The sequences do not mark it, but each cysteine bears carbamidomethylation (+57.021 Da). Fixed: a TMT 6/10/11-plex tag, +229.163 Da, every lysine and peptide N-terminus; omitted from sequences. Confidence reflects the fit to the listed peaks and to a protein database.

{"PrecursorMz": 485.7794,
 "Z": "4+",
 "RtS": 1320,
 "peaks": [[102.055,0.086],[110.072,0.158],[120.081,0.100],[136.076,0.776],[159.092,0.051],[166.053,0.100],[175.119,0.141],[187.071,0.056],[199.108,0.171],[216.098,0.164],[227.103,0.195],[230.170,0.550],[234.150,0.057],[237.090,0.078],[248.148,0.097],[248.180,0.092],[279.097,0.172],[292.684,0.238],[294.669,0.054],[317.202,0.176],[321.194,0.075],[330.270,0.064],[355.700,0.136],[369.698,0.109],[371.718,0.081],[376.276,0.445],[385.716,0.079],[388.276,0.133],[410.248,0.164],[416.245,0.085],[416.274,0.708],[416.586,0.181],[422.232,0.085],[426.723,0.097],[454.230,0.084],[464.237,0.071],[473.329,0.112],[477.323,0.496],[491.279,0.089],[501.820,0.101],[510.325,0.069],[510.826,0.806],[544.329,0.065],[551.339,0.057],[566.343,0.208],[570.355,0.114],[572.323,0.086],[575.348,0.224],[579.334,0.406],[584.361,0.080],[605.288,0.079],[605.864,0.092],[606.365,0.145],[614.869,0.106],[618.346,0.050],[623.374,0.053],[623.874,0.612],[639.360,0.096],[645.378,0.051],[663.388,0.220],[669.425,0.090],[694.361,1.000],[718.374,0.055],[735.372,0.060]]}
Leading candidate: SVYDPEKGETK
Reliability: high, 99%
Alternatives: none found
Elemental formula: C78[13C]12H145N16[15N]3O27
Calculated mass: 1939.0871 Da
Precursor mass error: +0.7 ppm
Matched intensity: 69%
Cleavages seen: 10 of 10
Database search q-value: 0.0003
Taxon: Oceanidesulfovibrio marinus
Measured neutral mass: 1939.088 Da
Peptide ends: one end was not made by the enzyme
Order taken from the database: none
Fragment assignments: 102.06 (immonium E) | 136.08 (immonium Y) | 187.07 (GE internal) | 199.11 (PE-CO internal) | 227.10 (PE internal) | 230.17 (whole tag) | 279.10 (YD internal) | 317.20 (b1) | 376.28 (y1) | 388.28 (a2) | 416.27 (b2) | 477.32 (y2) | 501.82 (y5-H2O 2+) | 510.83 (y5 2+) | 544.33 (EKG internal) | 551.34 (a3) | 566.34 (y6-H2O 2+) | 575.35 (y6 2+) | 579.33 (b3) | 584.36 (PEK internal) | 606.37 (y3) | 614.87 (y7-H2O 2+) | 623.87 (y7 2+) | 639.36 (b7 2+) | 645.38 (y4-H2O) | 663.39 (y4) | 694.36 (b4)

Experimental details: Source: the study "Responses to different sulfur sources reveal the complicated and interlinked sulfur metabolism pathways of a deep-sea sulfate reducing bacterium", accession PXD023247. The sample was prepared from Oceanidesulfovibrio marinus. The sample: run type: fraction series; strain: CS1; material: cells. Proteolysis: trypsin. The instrument in this experiment was Q Exactive Plus; ions were fragmented by HCD.